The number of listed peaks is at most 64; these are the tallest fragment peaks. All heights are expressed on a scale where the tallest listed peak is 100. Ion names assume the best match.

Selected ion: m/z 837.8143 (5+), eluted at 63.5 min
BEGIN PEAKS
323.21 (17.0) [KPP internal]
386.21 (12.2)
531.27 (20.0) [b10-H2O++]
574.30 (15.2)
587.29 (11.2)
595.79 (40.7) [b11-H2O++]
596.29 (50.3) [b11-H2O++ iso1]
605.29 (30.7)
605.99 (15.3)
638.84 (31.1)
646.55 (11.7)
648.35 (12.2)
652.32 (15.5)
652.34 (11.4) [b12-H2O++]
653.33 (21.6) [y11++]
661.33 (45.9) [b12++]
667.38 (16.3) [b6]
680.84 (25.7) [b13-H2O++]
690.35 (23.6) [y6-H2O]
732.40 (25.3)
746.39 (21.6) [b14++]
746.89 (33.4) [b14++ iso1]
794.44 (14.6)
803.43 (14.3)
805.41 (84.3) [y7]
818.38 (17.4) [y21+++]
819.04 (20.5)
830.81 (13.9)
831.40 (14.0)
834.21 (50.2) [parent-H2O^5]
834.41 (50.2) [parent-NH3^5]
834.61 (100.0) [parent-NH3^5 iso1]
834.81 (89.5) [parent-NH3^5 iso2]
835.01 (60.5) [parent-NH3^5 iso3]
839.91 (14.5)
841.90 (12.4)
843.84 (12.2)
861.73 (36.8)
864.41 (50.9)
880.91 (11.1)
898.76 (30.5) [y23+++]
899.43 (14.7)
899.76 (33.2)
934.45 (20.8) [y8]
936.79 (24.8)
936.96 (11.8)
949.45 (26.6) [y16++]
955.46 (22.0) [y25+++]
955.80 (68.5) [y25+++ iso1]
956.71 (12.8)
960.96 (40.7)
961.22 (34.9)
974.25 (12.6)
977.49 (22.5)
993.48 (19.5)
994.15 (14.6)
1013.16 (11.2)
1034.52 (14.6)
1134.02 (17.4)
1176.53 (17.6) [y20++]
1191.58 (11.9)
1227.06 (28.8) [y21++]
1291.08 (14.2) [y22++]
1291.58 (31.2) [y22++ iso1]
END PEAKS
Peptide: ESKPPKPADEEIGIIQTSTEHTFSEQKDQEPTTDMLK [highly likely, 90%]
Chemical formula: C179H286N46O67S
Monoisotopic mass: 4184.0107 Da
Explained intensity: 60%
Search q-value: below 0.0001
Taxon: Homo sapiens
Measured neutral mass: 4184.035 Da
Order not fixed by the main ion series: E1-K6, P7-I12, G13-I14, S18-H21, T22-Q26, K27-Q29, P31-K37

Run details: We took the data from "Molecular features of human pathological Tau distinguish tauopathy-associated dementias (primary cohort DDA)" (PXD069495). The sample comes from Homo sapiens. Experimental condition: material: cerebral cortex; clinical group: chronic traumatic encephalopathy; extract: sarkosyl-insoluble fraction. Protease: trypsin. Instrument | timsTOF Pro.